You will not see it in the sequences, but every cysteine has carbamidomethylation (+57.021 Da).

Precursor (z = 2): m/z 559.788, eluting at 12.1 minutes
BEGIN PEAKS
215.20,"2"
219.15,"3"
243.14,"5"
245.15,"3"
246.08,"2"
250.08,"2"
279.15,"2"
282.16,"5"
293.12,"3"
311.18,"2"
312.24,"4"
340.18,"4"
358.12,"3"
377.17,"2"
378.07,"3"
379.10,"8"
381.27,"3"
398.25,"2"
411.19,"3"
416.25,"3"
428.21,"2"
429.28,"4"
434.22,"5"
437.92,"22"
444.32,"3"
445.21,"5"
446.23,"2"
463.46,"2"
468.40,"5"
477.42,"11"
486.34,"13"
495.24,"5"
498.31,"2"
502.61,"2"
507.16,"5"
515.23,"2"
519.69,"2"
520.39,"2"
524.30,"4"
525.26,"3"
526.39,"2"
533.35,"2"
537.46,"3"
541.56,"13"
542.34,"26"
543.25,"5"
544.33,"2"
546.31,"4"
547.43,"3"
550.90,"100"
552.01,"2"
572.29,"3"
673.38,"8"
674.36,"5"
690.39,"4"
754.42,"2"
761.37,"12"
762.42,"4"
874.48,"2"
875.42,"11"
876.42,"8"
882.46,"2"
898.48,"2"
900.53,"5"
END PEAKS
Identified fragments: y2 +AE (219.15); y4 +SK (434.22); y6 +QK (690.39); y7 +A (761.37); y8 +I (874.48); y8²⁺ (437.92); b2 +ED (245.15); b3 +I (358.12); b4 +A (429.28); b8 (900.53); y4-H2O (416.25); y6-NH3 (673.38); b3-H2O (340.18); b4-H2O (411.19); b7-H2O (754.42); b8-H2O (882.46); b9-H2O²⁺ (477.42); b9²⁺ or y9-H2O²⁺ (486.34); p-H2O²⁺ (550.90); y7 iso1 (762.42)
Peptide: EDIAQKSKAE (firm)
Modified residues: none; Monoisotopic mass: 1117.5615 Da; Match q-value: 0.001; Source protein: Keratin, type II cytoskeletal 1 (KRT1, P04264); Protein's organism: Homo sapiens; Neutral mass: 1117.561 Da; Order not shown by the fragments: E1-D2, Q5-K6, S7-K8, A9-E10

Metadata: The material is from Homo sapiens. The sample: method: Orbitrap Fusion Lumos, chymotrypsin digest, CID. The protein sample was treated with chymotrypsin for digestion. Fragmentation type: CID. Fragment masses are of low resolution, good to about 0.5 m/z.